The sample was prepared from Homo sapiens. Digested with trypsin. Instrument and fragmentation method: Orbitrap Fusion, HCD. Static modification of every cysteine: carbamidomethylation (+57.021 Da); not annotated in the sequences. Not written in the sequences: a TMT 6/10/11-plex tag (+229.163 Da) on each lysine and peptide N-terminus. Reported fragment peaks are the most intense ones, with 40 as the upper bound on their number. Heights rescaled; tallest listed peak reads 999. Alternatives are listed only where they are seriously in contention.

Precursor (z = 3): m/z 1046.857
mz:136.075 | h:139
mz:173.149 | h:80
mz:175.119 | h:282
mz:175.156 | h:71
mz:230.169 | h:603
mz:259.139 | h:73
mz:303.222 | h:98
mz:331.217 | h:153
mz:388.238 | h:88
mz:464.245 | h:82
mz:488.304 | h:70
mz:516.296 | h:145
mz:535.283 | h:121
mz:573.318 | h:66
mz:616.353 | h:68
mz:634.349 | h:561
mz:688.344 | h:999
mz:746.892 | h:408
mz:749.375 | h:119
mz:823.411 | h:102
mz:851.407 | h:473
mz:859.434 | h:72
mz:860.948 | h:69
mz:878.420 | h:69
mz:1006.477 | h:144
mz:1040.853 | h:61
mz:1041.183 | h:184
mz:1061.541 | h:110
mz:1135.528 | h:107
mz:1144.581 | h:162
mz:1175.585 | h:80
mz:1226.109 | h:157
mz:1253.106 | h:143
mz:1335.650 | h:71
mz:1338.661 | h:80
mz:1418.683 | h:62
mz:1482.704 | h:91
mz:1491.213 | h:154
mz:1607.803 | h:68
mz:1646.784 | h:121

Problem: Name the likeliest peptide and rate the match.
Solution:
- TGQGDYPLNNELDKEQEDVASTTR - 99%

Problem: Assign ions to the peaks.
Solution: 688.34 (b5); 230.17 (cleaved tag); 634.35 (y6); 851.41 (b6); 746.89 (y11 2+); 175.12 (y1); 1041.18 (prec-NH3 3+); 1144.58 (y18 2+); 1226.11 (y19 2+); 331.22 (b1); 516.30 (b3); 1006.48 (y9); 1253.11 (b18 2+); 136.08 (Imm-Y); 535.28 (y5); 1646.78 (b13); 749.38 (y7); 1061.54 (b8); 1135.53 (y10); 823.41 (a6); 303.22 (a1); 388.24 (b2); 464.25 (y4); 1175.59 (b9); 259.14 (y2-NH3); 488.30 (a3); 878.42 (y8); 860.95 (y13 2+); 1607.80 (y12); 573.32 (b4); 1418.68 (b11); 1040.85 (prec-H2O 3+)

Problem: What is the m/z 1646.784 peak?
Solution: mz=1646.784; ion=b13; description=the first 13 residues (TGQGDYPLNNELD), charge 1+

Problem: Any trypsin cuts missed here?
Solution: Number missed: 1, directly after K14.

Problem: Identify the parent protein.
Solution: E3 UFM1-protein ligase 1 (UFL1, O94874), residues 746 to 769.

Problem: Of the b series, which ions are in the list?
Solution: b1, b2, b3, b4, b5, b6, b8, b9, b11, b13 and b18.